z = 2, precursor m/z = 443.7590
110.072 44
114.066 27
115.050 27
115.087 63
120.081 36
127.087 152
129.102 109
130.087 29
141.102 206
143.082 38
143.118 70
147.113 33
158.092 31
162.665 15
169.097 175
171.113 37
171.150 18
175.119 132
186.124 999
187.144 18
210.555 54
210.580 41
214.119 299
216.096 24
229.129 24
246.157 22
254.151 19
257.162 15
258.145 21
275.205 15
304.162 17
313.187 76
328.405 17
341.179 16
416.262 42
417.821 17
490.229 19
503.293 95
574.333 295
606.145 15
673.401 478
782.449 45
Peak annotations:
- y1+ +R, 175.119
- y2+ +A, 246.157
- y4+ +GL, 416.262
- y5+ +S, 503.293
- y6+ +A, 574.333
- y7+ +V, 673.401
- b2+ +NV, 214.119
- b3+ +V, 313.187
- y1-NH3+, 158.092
- y2-NH3+, 229.129
- a2+, 186.124
- int. VA-CO, 143.118
- int. VA, 171.113
- int. ASG, 216.096
- int. VAS, 258.145
Peptide matches:
1. NVVASGLAR [0.99]
PTMs: none | Calculated mass: 885.5032 Da | Precursor error: +0.3 ppm | Matched intensity: 67% | Taxon: Cupriavidus necator

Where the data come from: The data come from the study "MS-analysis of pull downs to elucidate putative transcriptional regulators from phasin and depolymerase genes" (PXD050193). Source species: Cupriavidus necator H16. Sample details: strain: Re2058/pCB113 (derived from H16); material: promoter pull-down eluate from crude protein extract; medium: mineral salts medium with canola oil and urea; treatment: promoter DNA pull-down. Proteolysis: trypsin. Instrument | Q Exactive HF. Multiply charged fragments may be listed at their singly charged m/z, since the data were charge-deconvoluted.